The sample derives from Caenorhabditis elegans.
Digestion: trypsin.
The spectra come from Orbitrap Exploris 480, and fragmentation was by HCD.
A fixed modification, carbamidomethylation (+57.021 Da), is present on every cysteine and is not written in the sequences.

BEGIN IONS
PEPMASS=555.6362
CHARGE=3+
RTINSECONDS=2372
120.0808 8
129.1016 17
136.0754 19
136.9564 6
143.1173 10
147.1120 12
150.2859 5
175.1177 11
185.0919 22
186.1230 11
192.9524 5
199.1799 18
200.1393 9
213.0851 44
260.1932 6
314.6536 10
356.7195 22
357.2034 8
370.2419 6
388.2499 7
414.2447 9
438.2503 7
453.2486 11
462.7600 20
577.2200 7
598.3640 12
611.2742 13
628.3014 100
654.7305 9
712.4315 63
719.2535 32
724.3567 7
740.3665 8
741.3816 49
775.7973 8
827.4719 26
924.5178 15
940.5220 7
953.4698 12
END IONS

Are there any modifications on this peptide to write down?
No, nothing to report.

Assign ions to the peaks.
  147.1120 y1
  260.1932 y2
  388.2499 y3
  712.4315 y6
  356.7195 y6^2
  827.4719 y7
  924.5178 y8
  462.7600 y8^2
  628.3014 b5
  314.6536 b5^2
  741.3816 b6
  953.4698 b8
  129.1016 y1-H2O
  370.2419 y3-H2O
  598.3640 y5-NH3
  611.2742 b5-NH3
  724.3567 b6-NH3
  185.0919 int(PD-CO)
  213.0851 int(PD)

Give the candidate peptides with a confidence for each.
QRIDDLPDPNLQLK
Match confidence: 99%

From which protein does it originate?
RNB domain-containing protein (CELE_W06E11.1, Q23206), residues 298 to 311.